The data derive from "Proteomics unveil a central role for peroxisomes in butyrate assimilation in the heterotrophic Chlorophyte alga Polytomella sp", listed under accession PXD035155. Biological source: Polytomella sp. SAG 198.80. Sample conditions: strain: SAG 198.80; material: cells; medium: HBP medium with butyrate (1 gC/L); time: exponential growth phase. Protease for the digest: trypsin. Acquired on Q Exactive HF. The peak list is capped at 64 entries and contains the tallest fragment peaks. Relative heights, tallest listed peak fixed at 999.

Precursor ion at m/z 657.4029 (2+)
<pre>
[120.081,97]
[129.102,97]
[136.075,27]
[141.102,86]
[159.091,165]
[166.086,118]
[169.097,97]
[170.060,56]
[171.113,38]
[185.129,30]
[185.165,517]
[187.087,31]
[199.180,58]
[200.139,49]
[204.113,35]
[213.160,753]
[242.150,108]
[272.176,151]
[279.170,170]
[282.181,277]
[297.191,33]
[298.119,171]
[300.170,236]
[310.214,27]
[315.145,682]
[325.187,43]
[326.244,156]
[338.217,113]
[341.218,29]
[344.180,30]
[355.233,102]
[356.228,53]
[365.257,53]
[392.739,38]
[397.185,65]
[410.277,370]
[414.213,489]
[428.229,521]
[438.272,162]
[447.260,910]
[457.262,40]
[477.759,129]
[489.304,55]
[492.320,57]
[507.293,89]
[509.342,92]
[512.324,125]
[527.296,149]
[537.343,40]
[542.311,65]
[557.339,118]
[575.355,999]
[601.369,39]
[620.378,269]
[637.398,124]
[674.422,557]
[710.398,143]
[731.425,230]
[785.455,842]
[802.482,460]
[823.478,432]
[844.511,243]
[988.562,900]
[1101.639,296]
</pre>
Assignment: VLIWQVKPALF
Est. probability: 99%
Formula: C67H104N14O13 | Precursor error: +0.4 ppm | Matched intensity: 75% | Protein: Mitochondrial ATP synthase subunit ASA5 (E6PBK7) | Protein positions: 98-108 | Residues the ladder does not order: V1-L2, P8-A9
Marked peaks: 166.086 (y1); 279.170 (y2); 447.260 (y4); 575.355 (y5); 674.422 (y6); 802.482 (y7); 988.562 (y8); 1101.639 (y9); 213.160 (b2); 326.244 (b3); 512.324 (b4); 785.455 (y7-NH3); 185.165 (a2); 141.102 (internal-PA-CO); 169.097 (internal-PA); 185.129 (internal-AL); 272.176 (internal-IW-CO); 282.181 (internal-PAL); 297.191 (internal-KPA); 300.170 (internal-IW); 315.145 (internal-WQ); 356.228 (internal-QVK); 410.277 (internal-KPAL); 414.213 (internal-WQV); 428.229 (internal-IWQ); 527.296 (internal-IWQV); 542.311 (internal-WQVK); 120.081 (imm. F); 159.091 (imm. W)